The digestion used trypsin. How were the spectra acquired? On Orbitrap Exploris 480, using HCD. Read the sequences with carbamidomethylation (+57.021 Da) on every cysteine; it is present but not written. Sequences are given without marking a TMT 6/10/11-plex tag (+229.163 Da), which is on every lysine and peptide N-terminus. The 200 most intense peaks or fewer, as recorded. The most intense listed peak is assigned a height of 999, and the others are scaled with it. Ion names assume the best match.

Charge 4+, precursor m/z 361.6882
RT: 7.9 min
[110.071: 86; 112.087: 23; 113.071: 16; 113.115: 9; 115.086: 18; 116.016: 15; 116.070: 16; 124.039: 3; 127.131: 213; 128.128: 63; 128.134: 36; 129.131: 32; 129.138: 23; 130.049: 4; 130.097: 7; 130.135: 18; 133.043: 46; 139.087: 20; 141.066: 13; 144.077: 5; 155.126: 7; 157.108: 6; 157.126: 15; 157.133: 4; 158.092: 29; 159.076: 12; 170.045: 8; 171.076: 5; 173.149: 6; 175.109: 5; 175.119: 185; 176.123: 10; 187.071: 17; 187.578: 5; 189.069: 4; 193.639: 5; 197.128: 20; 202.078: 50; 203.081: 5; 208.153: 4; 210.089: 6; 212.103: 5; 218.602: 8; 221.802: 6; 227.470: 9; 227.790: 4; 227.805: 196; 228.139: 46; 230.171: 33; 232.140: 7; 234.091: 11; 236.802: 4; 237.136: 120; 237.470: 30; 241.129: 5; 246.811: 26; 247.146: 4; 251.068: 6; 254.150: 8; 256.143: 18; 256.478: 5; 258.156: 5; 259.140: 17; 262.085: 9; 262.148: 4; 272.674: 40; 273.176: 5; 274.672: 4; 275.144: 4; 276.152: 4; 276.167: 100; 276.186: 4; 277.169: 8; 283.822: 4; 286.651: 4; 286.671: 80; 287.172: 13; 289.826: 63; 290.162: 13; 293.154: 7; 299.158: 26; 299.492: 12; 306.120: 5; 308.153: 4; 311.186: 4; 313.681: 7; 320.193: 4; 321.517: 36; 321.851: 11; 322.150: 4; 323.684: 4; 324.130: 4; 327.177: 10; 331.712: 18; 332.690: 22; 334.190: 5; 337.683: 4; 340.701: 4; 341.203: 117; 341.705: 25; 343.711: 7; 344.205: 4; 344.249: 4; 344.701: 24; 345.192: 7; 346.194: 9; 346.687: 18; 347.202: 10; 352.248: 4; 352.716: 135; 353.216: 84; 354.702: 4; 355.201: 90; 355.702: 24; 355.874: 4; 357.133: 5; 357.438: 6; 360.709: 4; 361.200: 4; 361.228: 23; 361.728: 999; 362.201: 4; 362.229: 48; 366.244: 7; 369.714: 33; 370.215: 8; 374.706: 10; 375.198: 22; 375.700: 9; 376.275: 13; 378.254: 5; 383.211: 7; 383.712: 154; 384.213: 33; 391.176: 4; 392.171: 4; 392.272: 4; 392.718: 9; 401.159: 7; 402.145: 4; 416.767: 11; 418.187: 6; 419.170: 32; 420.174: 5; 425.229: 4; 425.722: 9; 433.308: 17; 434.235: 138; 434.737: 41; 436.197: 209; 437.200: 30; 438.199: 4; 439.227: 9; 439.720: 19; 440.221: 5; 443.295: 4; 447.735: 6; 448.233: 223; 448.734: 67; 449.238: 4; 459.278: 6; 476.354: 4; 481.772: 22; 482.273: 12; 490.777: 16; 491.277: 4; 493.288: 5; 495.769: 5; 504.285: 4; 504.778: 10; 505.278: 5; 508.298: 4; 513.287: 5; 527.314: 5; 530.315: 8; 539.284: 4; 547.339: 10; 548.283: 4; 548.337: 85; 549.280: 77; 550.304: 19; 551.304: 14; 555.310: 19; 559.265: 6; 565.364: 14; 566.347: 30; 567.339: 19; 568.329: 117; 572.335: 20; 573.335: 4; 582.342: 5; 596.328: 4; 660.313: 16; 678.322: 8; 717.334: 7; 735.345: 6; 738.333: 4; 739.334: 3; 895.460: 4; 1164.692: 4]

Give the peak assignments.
[(175.119, "y1 +R"), (276.167, "y2 +T"), (436.197, "y3 +C"), (218.602, "y3++"), (549.280, "y4 +L"), (275.144, "y4++"), (678.322, "y5 +E"), (735.345, "y6 +G"), (193.639, "b1++ +R"), (443.295, "b2 +G"), (572.335, "b3 +E"), (286.671, "b3++"), (355.201, "b4++ +H"), (237.136, "b4+++"), (383.712, "b5++ +G"), (256.143, "b5+++"), (895.460, "b6 +E"), (448.233, "b6++"), (299.158, "b6+++"), (504.778, "b7++ +L"), (157.108, "y1-H2O"), (158.092, "y1-NH3"), (258.156, "y2-H2O"), (259.140, "y2-NH3"), (418.187, "y3-H2O"), (419.170, "y3-NH3"), (210.089, "y3-NH3++"), (660.313, "y5-H2O"), (717.334, "y6-H2O"), (555.310, "b3-NH3"), (346.194, "b4-H2O++"), (346.687, "b4-NH3++"), (374.706, "b5-H2O++"), (375.198, "b5-NH3++"), (439.227, "b6-H2O++"), (439.720, "b6-NH3++"), (495.769, "b7-H2O++"), (159.076, "internal GE-CO"), (187.071, "internal GE"), (234.091, "internal CT-CO"), (262.085, "internal CT"), (306.120, "internal GEH-H2O"), (324.130, "internal GEH"), (110.071, "Imm-H"), (112.087, "Imm-R-NH3"), (133.043, "Imm-C(cam)"), (230.171, "tag ion"), (127.131, "tag reporter"), (128.128, "tag reporter"), (128.134, "tag reporter"), (129.131, "tag reporter"), (129.138, "tag reporter"), (130.135, "tag reporter"), (176.123, "y1 M+1"), (237.470, "b4+++ M+1"), (256.478, "b5+++ M+1"), (277.169, "y2 M+1"), (287.172, "b3++ M+1"), (299.492, "b6+++ M+1"), (355.702, "b4++ M+1"), (375.700, "b5-NH3++ M+1"), (384.213, "b5++ M+1"), (420.174, "y3-NH3 M+1"), (437.200, "y3 M+1"), (438.199, "y3 M+2"), (440.221, "b6-NH3++ M+1"), (448.734, "b6++ M+1"), (449.238, "b6++ M+2"), (505.278, "b7++ M+1"), (573.335, "b3 M+1")]

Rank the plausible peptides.
RGEHGELCTR [0.99]

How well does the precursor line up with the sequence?
Error -1.0 ppm vs. calculated m/z 361.6886.

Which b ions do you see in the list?
b1, b2, b3, b4, b5, b6 and b7.

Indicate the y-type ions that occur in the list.
y1, y2, y3, y4, y5 and y6.

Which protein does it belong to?
AMP-binding protein (EG352_10580, A0AAD1DV91, Chryseobacterium indologenes), residues 375 to 384 (not unique: other genes encoding it, 5).